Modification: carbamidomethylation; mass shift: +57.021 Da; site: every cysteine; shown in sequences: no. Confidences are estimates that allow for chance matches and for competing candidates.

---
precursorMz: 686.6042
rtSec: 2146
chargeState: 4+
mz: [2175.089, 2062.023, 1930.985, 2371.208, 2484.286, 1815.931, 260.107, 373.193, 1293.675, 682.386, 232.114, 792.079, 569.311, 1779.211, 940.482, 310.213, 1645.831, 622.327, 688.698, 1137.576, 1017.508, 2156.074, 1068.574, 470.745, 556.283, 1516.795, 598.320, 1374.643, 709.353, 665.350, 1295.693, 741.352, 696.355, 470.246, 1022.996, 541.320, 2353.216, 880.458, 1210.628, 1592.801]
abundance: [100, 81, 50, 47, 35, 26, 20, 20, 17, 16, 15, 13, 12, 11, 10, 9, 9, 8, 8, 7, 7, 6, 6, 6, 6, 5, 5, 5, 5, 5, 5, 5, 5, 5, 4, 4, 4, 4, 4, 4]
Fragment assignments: y6 = 696.36, y8 = 940.48, y8²⁺ = 470.75, y9 = 1068.57, y11 = 1293.68, y14 = 1645.83, y16 = 1815.93, y17 = 1930.99, y18 = 2062.02, y19 = 2175.09, y20²⁺ = 1137.58, y21 = 2371.21, y22 = 2484.29, b2 = 260.11, b3 = 373.19, b4 = 470.25, b5 = 569.31, b6 = 682.39, y18-NH3²⁺ = 1023.00, y21-H2O = 2353.22, a2 = 232.11, a5 = 541.32, int. VLP = 310.21, int. PVLMD = 556.28
Plausible peptides:
- CVLPVLMDGIQSHPQKPFYTVGEK, confident, 99%
Modifications: only the fixed ones
Error: +0.1 ppm
Intensity explained: 84%
Bonds covered: 12 of 23
Protein: Complement component C7 (C7, P10643)
Stretches of unproven order: C1-V2, G9-I10, Q11-H13, P14-Q15, P17-F18, Y19-K24

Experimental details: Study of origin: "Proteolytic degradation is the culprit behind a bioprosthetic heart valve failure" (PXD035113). The sample material stems from Homo sapiens. Enzymatic digestion was performed using trypsin. Which instrument? maXis.